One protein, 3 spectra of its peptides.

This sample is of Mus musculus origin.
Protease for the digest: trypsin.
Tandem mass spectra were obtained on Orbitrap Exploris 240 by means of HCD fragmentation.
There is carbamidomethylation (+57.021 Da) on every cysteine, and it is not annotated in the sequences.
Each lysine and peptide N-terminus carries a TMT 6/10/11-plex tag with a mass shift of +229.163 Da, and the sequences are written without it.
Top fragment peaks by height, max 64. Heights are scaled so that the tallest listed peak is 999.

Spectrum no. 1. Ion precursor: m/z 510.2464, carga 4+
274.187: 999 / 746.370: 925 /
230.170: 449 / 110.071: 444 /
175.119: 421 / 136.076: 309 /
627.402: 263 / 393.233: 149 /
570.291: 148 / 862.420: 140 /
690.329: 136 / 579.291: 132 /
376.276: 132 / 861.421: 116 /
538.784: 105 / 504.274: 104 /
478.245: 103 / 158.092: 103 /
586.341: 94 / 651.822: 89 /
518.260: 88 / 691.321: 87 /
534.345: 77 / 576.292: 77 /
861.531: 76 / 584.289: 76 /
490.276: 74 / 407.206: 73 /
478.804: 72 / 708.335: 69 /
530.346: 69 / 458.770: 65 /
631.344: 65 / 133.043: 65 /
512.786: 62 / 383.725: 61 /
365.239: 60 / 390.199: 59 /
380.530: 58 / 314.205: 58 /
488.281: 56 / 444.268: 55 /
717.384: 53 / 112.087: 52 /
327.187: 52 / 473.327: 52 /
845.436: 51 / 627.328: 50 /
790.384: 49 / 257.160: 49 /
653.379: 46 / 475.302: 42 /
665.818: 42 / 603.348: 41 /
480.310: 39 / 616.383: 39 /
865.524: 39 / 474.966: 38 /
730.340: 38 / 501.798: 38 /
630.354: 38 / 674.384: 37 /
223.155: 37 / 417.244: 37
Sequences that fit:
* LHGRPGCCYETAMTR, almost certain
Peak identities: 110.071 Imm-H, 112.087 Imm-R-NH3, 133.043 Imm-C(cam), 136.076 Imm-Y, 158.092 y1-NH3, 175.119 y1, 230.170 whole tag, 407.206 y3, 478.245 y4, 480.310 b2, 504.274 b7++, 579.291 y5, 584.289 b8++, 665.818 b9++, 690.329 y6-H2O, 708.335 y6, 730.340 b10++

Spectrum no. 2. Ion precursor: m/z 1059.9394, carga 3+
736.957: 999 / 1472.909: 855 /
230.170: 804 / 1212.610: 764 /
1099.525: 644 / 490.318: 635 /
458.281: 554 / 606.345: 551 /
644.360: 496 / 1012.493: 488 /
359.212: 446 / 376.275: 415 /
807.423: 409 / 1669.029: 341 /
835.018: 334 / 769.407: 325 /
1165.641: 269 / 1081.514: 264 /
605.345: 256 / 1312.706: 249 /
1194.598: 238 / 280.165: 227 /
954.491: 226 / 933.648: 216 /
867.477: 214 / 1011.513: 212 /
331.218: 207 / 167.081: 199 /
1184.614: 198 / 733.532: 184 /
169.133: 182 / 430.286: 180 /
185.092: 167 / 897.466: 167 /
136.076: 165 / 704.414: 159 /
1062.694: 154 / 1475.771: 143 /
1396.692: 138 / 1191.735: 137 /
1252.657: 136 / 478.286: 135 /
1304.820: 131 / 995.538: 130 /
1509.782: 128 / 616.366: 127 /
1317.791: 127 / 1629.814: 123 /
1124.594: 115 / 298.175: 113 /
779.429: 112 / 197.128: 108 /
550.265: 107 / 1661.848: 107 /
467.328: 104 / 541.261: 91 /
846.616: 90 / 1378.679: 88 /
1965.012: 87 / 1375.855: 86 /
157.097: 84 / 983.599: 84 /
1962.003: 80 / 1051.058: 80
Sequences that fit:
* TFQYQDSLPSLPVPALEESLKK, almost certain
Peak identities: 136.076 Imm-Y, 157.097 int PS-CO, 167.081 int PS-H2O, 169.133 int PV-CO, 185.092 int PS, 197.128 int PV, 230.170 whole tag, 280.165 int SLP-H2O, 298.175 int SLP, 331.218 b1, 376.275 y1, 467.328 y4++, 478.286 b2, 606.345 b3, 733.532 y2, 736.957 y9++, 769.407 b4, 835.018 y11++, 846.616 y3, 897.466 b5, 933.648 y4, 983.599 y14++, 1012.493 b6, 1062.694 y5, 1081.514 b7-H2O, 1099.525 b7, 1184.614 a8, 1191.735 y6, 1194.598 b8-H2O, 1212.610 b8, 1304.820 y7, 1375.855 y8, 1378.679 b10-H2O, 1396.692 b10, 1472.909 y9, 1509.782 b11, 1669.029 y11

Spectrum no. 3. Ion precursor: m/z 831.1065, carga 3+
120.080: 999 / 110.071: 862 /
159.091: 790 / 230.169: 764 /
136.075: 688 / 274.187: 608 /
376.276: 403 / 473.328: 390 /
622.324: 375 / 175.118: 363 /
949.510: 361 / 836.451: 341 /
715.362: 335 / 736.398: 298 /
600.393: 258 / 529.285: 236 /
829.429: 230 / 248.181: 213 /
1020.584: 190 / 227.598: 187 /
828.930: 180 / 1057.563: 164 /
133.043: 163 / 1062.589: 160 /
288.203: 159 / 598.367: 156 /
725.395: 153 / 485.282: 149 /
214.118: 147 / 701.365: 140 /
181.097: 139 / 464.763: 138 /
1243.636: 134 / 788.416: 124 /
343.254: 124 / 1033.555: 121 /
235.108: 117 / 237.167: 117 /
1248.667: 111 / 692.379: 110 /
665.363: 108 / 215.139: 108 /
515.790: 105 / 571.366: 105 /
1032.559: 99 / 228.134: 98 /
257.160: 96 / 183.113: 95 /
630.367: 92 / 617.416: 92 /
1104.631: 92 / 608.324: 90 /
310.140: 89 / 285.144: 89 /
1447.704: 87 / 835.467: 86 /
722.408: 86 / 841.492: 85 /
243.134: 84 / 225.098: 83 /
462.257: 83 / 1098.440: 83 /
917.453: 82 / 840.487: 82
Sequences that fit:
* RNWLEEWWLNVAYLDVR, almost certain
Peak identities: 136.075 Imm-Y, 159.091 Imm-W, 175.118 y1, 230.169 whole tag, 257.160 y2-NH3, 274.187 y2, 464.763 b5++, 529.285 b6++, 622.324 b7++, 665.363 y5, 715.362 b8++, 736.398 y6, 828.930 b10++, 829.429 b10++ 13C, 835.467 y7, 949.510 y8, 1057.563 b6, 1062.589 y9, 1243.636 b7, 1248.667 y10

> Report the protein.
Peroxisomal carnitine O-octanoyltransferase (Crot, Q9DC50).

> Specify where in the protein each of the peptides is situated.
TFQYQDSLPSLPVPALEESLKK (13-34), RNWLEEWWLNVAYLDVR (78-94), LHGRPGCCYETAMTR (431-445).

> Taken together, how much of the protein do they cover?
The covered part amounts to 54 of 612 residues (9%).